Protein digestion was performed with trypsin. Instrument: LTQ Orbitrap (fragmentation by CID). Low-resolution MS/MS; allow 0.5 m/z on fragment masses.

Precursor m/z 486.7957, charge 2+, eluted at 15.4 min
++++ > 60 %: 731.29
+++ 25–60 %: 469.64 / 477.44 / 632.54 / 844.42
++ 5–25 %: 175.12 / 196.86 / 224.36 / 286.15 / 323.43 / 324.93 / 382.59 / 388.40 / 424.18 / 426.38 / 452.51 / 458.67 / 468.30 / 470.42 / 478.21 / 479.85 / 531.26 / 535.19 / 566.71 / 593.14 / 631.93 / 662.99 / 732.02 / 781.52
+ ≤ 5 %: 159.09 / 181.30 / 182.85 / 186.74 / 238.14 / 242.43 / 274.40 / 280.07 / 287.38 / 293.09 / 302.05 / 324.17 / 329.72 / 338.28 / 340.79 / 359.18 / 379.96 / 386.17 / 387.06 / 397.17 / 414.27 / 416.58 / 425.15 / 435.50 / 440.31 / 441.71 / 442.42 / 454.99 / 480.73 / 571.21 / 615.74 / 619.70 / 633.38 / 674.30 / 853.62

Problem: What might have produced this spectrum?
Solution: KLVTENLR (confidence 99%)

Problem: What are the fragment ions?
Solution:
- y1 +R, 175.12
- y4 +ENL, 531.26
- y5 +T, 632.54
- y6 +V, 731.29
- y7 +L, 844.42
- b5, 571.21
- b3-NH3, 324.17
- b4-H2O, 424.18
- parent-H2O²⁺, 477.44
- y5 13C, 633.38

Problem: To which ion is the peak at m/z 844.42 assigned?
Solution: The m/z 844.42 peak is y7, meaning the last 7 residues (LVTENLR), charge 1+.

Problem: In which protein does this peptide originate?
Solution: Pyrimidine-nucleoside phosphorylase (C8U37_10519, A0A2T5IMU0), residues 294 to 301.

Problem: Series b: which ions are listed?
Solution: b5.